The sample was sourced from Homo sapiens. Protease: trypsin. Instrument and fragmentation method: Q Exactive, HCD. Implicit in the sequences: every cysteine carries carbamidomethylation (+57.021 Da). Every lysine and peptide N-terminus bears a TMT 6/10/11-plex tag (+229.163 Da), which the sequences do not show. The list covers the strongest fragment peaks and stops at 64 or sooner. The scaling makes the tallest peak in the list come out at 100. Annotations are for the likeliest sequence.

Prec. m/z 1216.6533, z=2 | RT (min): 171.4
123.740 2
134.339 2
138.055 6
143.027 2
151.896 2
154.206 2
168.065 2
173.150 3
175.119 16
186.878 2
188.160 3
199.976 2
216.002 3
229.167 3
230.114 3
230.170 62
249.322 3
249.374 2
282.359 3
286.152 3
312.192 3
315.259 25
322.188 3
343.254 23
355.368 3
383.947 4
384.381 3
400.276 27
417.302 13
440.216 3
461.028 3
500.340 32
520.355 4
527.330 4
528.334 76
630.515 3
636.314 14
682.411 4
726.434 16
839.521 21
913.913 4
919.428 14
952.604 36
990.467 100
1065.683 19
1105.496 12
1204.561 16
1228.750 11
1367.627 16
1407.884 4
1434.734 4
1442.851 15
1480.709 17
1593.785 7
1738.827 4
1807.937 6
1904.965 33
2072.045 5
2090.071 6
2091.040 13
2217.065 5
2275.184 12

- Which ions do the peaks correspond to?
  175.119 [y1], 636.314 [y5], 919.428 [y8], 990.467 [y9], 1105.496 [y10], 1204.561 [y11], 1367.627 [y12], 1480.709 [y13], 1593.785 [y14], 1807.937 [y16], 1904.965 [y17], 2090.071 [y19], 343.254 [b1], 400.276 [b2], 528.334 [b3], 726.434 [b5], 839.521 [b6], 952.604 [b7], 1065.683 [b8], 1228.750 [b9], 1442.851 [b11], 286.152 [y2-NH3], 2072.045 [y19-H2O], 315.259 [a1], 500.340 [a3], 230.114 [internal-TQ], 312.192 [internal-PTL], 230.170 [intact tag]

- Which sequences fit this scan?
  IGQPTLLLYVDAGPETMTQR
Probability: 99%

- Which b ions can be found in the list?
  b1, b2, b3, b5, b6, b7, b8, b9 and b11.

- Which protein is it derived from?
  Adenylate kinase isoenzyme 1 (AK1, P00568), residues 109 to 128.